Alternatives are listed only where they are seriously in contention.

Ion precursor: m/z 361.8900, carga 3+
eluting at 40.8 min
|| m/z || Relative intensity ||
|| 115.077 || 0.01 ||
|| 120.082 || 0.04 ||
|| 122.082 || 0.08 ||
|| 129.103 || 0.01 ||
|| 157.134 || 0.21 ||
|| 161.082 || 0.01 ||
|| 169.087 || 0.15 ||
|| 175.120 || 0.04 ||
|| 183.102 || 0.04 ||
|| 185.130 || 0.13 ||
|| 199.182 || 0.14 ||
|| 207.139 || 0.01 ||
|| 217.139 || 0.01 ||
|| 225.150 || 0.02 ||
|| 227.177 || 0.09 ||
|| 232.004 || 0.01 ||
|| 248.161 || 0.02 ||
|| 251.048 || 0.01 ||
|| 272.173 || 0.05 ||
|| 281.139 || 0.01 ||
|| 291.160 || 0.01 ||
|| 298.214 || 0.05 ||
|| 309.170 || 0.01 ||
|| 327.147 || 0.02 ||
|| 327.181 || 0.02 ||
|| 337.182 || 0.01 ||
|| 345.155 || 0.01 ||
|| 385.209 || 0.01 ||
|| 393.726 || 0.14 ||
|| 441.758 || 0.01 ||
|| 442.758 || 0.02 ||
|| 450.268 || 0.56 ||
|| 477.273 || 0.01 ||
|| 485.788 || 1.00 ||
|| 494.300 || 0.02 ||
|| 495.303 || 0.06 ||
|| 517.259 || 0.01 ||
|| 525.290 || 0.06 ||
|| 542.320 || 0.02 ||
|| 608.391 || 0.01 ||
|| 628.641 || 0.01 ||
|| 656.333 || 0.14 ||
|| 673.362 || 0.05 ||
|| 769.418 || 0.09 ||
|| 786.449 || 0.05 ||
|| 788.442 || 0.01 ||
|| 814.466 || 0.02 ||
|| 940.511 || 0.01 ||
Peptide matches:
* IALLMNRPR 99%
Formula: C47H86N16O11S | Precursor mass error: +9.1 ppm | Share of listed intensity explained: 81% | Source protein: cAMP-dependent protein kinase type I-alpha regulatory subunit (PRKAR1A, P10644) | Residues: 327-335 | Species: Homo sapiens
Labelled peaks:
157.134 a2
175.120 y1
185.130 b2
199.182 int LL-CO
227.177 int LL
272.173 y2
298.214 b3
337.182 y5^2
385.209 y6-NH3^2
393.726 y6^2
441.758 y7-NH3^2
450.268 y7^2
477.273 y8-NH3^2
485.788 y8^2
525.290 y4-NH3
542.320 y4
656.333 y5-NH3
673.362 y5
769.418 y6-NH3
786.449 y6

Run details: The biological source of the sample is Homo sapiens. Fragmentation technique: HCD.